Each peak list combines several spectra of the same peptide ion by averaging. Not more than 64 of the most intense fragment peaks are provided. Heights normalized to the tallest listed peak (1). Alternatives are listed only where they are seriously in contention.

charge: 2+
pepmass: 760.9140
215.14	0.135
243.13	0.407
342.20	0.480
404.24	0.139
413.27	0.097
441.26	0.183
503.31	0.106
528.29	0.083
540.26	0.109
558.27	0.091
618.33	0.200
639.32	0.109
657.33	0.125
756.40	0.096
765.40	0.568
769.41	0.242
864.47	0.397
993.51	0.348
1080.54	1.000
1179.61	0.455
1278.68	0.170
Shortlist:
1. LEVVSEVFDVSGLK (confidence 99%)
Calculated monoisotopic mass: 1519.8134 Da
Explained intensity: 92%
Backbone bonds with an ion: 9 of 13
Order taken from the database: L1-E2, S11-K14
Annotated peaks:
a(2) 215.14
b(2) 243.13
b(3) 342.20
y(4) 404.24
a(4) 413.27
b(4) 441.26
y(5) 503.31
b(5) 528.29
y(6) 618.33
b(6)-H2O 639.32
b(6) 657.33
b(7) 756.40
y(7) 765.40
y(8) 864.47
y(9) 993.51
y(10) 1080.54
y(11) 1179.61
y(12) 1278.68

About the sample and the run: Material from Zea mays was analysed. Fragmentation: CID.